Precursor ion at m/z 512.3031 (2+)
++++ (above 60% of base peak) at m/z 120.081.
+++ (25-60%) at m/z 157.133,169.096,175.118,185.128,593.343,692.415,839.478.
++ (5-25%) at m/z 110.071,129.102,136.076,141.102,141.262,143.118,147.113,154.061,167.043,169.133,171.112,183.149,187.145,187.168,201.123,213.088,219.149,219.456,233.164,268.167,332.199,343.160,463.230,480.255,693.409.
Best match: ALFVLSAFR - 99%
Chemical formula: C50H78N12O11 | Monoisotopic mass: 1022.5913 Da | Cleavages seen: 5 of 8 | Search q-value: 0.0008 | Protein: Transcriptional regulator, IclR family (Rmet_4142, Q1LFR7) | Position in protein: 26-34 | Species: Cupriavidus metallidurans
Fragment matches:
120.08  imm F
157.13  a2
175.12  y1
185.13  b2
201.12  internal LS
332.20  b3
463.23  y4-17
480.26  y4
593.34  y5
692.42  y6
839.48  y7

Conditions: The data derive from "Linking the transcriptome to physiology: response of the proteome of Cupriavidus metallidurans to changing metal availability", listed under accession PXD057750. The analysed material came from Cupriavidus metallidurans CH34. Conditions of this sample: medium: Tris-buffered mineral salt medium with sodium gluconate. Proteolysis was carried out with trypsin. Instrument: Orbitrap Exploris 480 (fragmentation by HCD).